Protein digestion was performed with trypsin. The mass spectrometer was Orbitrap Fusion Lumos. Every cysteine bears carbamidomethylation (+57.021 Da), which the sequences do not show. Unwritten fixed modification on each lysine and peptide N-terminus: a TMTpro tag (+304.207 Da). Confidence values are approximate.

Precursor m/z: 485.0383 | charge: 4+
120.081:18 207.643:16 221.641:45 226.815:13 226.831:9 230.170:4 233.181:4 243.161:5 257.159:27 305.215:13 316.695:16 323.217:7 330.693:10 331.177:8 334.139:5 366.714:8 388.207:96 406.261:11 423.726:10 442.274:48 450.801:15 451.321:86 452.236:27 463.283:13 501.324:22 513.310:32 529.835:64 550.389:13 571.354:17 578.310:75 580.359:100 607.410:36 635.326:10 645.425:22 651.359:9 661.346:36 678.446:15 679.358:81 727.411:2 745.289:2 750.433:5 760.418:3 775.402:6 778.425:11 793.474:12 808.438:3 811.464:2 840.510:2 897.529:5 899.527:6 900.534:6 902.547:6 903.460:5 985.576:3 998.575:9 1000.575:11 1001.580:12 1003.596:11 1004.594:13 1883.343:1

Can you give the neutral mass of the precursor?
1936.124 Da, calculated as (m/z − 1.00728) × 4.

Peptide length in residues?
Peptide length = 13 residues.

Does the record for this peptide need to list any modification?
No, none.

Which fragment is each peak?
y1 +K at 451.321; y3 +PP at 645.425; y3^2+ at 323.217; y5^2+ +VR at 450.801; y6^2+ +T at 501.324; y7^2+ +G at 529.835; y8^2+ +T at 580.359; b1 +T at 406.261; b2 +G at 463.283; b3 +D at 578.310; b4 +T at 679.358; b5 +V at 778.425; y8-18^2+ at 571.354; b4-18 at 661.346; b5-18 at 760.418; a4 at 651.359; a5 at 750.433; cleaved tag at 305.215

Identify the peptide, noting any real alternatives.
TGDTVTGTVRPPK
Estimated probability: 99%
Likely co-fragmented peptide: HAFDAGVK (3+), giving b2 at 513.310; y2 at 550.389; y3 at 607.410; y4 at 678.446; b4 at 775.402; y5 at 793.474; b6 at 903.460